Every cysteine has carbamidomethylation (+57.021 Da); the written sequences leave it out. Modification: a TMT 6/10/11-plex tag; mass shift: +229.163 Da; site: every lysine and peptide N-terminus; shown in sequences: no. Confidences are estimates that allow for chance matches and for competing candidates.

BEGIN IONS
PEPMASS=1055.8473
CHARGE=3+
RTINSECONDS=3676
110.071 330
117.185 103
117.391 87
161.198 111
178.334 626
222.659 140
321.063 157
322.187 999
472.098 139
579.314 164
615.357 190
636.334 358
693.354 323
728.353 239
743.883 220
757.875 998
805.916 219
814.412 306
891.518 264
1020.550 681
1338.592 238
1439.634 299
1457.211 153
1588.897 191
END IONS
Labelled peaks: y2+ at 322.187, y12+ at 1338.592, y13+ at 1439.634, b4+ at 615.357, b6+ at 891.518, b7+ at 1020.550, b8++ at 579.314, b9++ at 636.334, b10++ at 693.354, b11++ at 757.875, b12++ at 814.412, b12-NH3++ at 805.916, H immonium at 110.071
Interpretation: GQVTLYEHNNELVTGSSYESPPPDFR, probable
Modified residues: only the fixed ones
Bond coverage: 11 of 25
Neutral mass: 3164.520 Da
Order not fixed by the main ion series: G1-T4, L5-Y6, G15-D24, F25-R26

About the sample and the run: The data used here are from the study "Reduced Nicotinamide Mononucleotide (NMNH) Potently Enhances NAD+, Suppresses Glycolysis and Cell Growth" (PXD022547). The analysed material came from Homo sapiens. The study tests whether reduced nicotinamide mononucleotide (NMNH) raises NAD+ and NADH more strongly than NMN and how it affects glycolysis, the TCA cycle and cell growth. Proteomics of human cultured cells treated with NMNH or control used TMT sixplex labelling, so each run holds a mix of conditions, apparently split into HPLC fractions. Conditions of this sample: material: cultured cells. Proteins were proteolysed with trypsin. MS instrument: Orbitrap Fusion Lumos | fragmentation: HCD.